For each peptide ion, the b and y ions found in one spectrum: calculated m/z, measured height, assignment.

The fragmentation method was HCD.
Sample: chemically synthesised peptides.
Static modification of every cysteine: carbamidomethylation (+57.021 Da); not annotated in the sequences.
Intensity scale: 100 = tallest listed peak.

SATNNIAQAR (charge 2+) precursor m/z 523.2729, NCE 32
1) 887.469 (18%) y8
2) 871.427 (2%) b9
3) 786.422 (30%) y7
4) 672.379 (39%) y6
5) 601.294 (4%) b6
6) 558.336 (35%) y5
7) 488.210 (4%) b5
8) 445.252 (100%) y4
9) 444.238 (2%) y8++
10) 393.714 (1%) y7++
11) 374.215 (21%) y3
12) 374.167 (1%) b4
13) 260.124 (7%) b3
14) 246.156 (14%) y2
15) 175.119 (10%) y1
16) 159.076 (19%) b2

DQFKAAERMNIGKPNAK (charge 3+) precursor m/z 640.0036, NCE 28
1) 837.959 (74%) y15++
2) 764.425 (51%) y14++
3) 745.383 (11%) b13++
4) 700.377 (100%) y13++
5) 664.859 (39%) y12++
6) 629.340 (24%) y11++
7) 590.293 (22%) b5
8) 429.246 (43%) y4
9) 391.161 (11%) b3
10) 244.093 (91%) b2
11) 218.150 (16%) y2
12) 147.113 (61%) y1

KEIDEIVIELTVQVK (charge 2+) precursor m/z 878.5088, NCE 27
1) 1627.915 (11%) y14
2) 1498.873 (34%) y13
3) 1385.789 (33%) y12
4) 1283.709 (15%) b11
5) 1270.762 (30%) y11
6) 1182.662 (14%) b10
7) 1141.719 (46%) y10
8) 1069.578 (15%) b9
9) 1028.635 (100%) y9
10) 940.535 (39%) b8
11) 929.567 (81%) y8
12) 827.451 (62%) b7
13) 816.483 (54%) y7
14) 728.383 (58%) b6
15) 687.440 (13%) y6
16) 615.298 (16%) b5
17) 574.356 (30%) y5
18) 486.256 (34%) b4
19) 473.308 (11%) y4
20) 374.240 (27%) y3
21) 371.229 (28%) b3
22) 258.145 (15%) b2
23) 246.181 (17%) y2
24) 147.113 (26%) y1

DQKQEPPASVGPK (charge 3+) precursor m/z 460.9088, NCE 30
1) 823.394 (7%) b7
2) 752.430 (24%) y8
3) 726.342 (3%) b6
4) 655.377 (100%) y7
5) 629.289 (27%) b5
6) 569.317 (5%) y11++
7) 558.325 (30%) y6
8) 500.246 (13%) b4
9) 487.287 (20%) y5
10) 400.255 (8%) y4
11) 376.719 (35%) y8++
12) 372.188 (7%) b3
13) 363.674 (5%) b6++
14) 328.192 (14%) y7++
15) 315.148 (1%) b5++
16) 301.187 (21%) y3
17) 244.166 (8%) y2
18) 244.093 (13%) b2
19) 147.113 (7%) y1

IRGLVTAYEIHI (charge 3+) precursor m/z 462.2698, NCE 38
1) 846.436 (1%) y7
2) 745.388 (8%) y6
3) 711.451 (13%) b7
4) 674.351 (17%) y5
5) 640.414 (17%) b6
6) 539.366 (42%) b5
7) 511.287 (12%) y4
8) 440.298 (61%) b4
9) 382.245 (18%) y3
10) 337.679 (3%) y5++
11) 327.214 (15%) b3
12) 320.711 (5%) b6++
13) 270.192 (6%) b2
14) 270.187 (6%) b5++
15) 269.161 (100%) y2
16) 132.102 (8%) y1

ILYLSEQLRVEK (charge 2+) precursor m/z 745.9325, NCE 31
1) 1377.774 (6%) y11
2) 1344.752 (9%) b11
3) 1264.690 (61%) y10
4) 1215.710 (5%) b10
5) 1116.641 (6%) b9
6) 1101.626 (52%) y9
7) 988.542 (99%) y8
8) 960.540 (1%) b8
9) 901.510 (23%) y7
10) 847.456 (2%) b7
11) 772.468 (20%) y6
12) 719.397 (1%) b6
13) 689.390 (38%) y11++
14) 672.880 (1%) b11++
15) 644.409 (15%) y5
16) 632.848 (86%) y10++
17) 608.358 (1%) b10++
18) 590.355 (1%) b5
19) 558.824 (2%) b9++
20) 551.317 (19%) y9++
21) 531.325 (16%) y4
22) 503.323 (5%) b4
23) 494.775 (9%) y8++
24) 451.259 (1%) y7++
25) 390.239 (63%) b3
26) 386.737 (1%) y6++
27) 375.224 (8%) y3
28) 276.155 (9%) y2
29) 227.175 (100%) b2
30) 147.113 (13%) y1

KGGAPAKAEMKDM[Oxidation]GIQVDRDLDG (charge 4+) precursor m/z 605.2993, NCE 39
1) 1087.538 (13%) y10
2) 1030.516 (8%) y9
3) 941.487 (7%) b10
4) 917.432 (100%) y8
5) 810.447 (6%) b9
6) 789.374 (90%) y7
7) 739.351 (8%) y13++
8) 702.338 (6%) y19+++
9) 694.837 (7%) b14++
10) 690.305 (61%) y6
11) 610.367 (20%) b7
12) 592.808 (3%) b12++
13) 575.278 (46%) y5
14) 544.273 (4%) y10++
15) 535.295 (22%) b11++
16) 501.255 (5%) b15+++
17) 482.272 (54%) b6
18) 471.247 (9%) b10++
19) 411.235 (10%) b5
20) 405.727 (3%) b9++
21) 341.206 (3%) b8++
22) 314.182 (60%) b4
23) 243.145 (5%) b3
24) 191.066 (25%) y2
25) 186.124 (14%) b2

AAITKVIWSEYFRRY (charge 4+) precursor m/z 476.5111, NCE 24
1) 824.436 (4%) y12++
2) 773.912 (6%) y11++
3) 709.864 (9%) y10++
4) 697.461 (1%) b7
5) 660.330 (7%) y9++
6) 611.333 (39%) y14+++
7) 603.788 (14%) y8++
8) 587.654 (100%) y13+++
9) 584.377 (3%) b6
10) 549.960 (25%) y12+++
11) 516.277 (6%) y11+++
12) 510.749 (6%) y7++
13) 485.308 (1%) b5
14) 467.233 (1%) y6++
15) 440.556 (1%) y9+++
16) 402.861 (1%) y8+++
17) 402.711 (1%) y5++
18) 357.213 (1%) b4
19) 349.234 (1%) b7++
20) 292.692 (1%) b6++
21) 256.166 (1%) b3
22) 182.081 (1%) y1
23) 143.081 (12%) b2

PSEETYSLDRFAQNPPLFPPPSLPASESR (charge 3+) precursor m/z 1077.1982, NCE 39
1) 1494.795 (8%) y14
2) 1325.601 (7%) b11
3) 1284.658 (15%) y12
4) 1137.590 (100%) y11
5) 1040.537 (61%) y10
6) 943.484 (59%) y9
7) 846.432 (15%) y8
8) 759.400 (13%) y7
9) 646.315 (55%) y6
10) 569.299 (19%) y11++
11) 549.263 (8%) y5
12) 520.772 (41%) y10++
13) 478.226 (6%) y4
14) 262.151 (27%) y2
15) 185.092 (14%) b2
16) 175.119 (28%) y1

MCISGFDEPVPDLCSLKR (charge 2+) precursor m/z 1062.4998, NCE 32
1) 1632.805 (7%) y14
2) 1428.715 (20%) y12
3) 1313.688 (20%) y11
4) 1184.646 (87%) y10
5) 988.524 (100%) y8
6) 860.422 (6%) y15++
7) 776.445 (34%) y6
8) 503.330 (6%) y4
9) 405.162 (10%) b3
10) 303.214 (6%) y2
11) 292.078 (59%) b2
12) 175.119 (24%) y1